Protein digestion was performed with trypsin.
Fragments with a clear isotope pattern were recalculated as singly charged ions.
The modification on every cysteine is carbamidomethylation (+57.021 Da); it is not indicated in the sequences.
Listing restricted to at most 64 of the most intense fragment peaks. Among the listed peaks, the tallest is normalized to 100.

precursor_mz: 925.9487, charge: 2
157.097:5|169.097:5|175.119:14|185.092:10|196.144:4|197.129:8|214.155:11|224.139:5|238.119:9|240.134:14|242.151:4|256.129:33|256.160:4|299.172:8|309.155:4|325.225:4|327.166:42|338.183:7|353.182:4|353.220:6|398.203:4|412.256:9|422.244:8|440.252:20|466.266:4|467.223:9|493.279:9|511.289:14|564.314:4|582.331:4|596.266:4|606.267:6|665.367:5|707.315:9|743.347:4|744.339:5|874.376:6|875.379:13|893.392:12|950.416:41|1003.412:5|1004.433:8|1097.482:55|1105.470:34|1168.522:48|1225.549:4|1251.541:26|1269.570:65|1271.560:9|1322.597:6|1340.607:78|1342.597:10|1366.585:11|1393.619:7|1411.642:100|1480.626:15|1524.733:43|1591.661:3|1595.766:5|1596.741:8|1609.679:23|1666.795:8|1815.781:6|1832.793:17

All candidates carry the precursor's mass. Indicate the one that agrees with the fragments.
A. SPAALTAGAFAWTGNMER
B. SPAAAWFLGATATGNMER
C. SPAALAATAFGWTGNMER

C (SPAALAATAFGWTGNMER).

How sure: 99%
Peak annotations: 157.097 a2 | 169.097 internal PA | 175.119 y1 | 185.092 b2 | 238.119 b3-H2O | 240.134 internal PAA | 256.129 b3 | 299.172 a4 | 309.155 b4-H2O | 327.166 b4 | 353.220 internal PAAL | 412.256 a5 | 422.244 b5-H2O | 440.252 b5 | 493.279 b6-H2O | 511.289 b6 | 564.314 b7-H2O | 582.331 b7 | 606.267 y5 | 665.367 b8-H2O | 707.315 y6 | 875.379 y7-H2O | 893.392 y7 | 950.416 y8 | 1097.482 y9 | 1168.522 y10 | 1269.570 y11 | 1322.597 y12-H2O | 1340.607 y12 | 1411.642 y13 | 1524.733 y14 | 1595.766 y15 | 1666.795 y16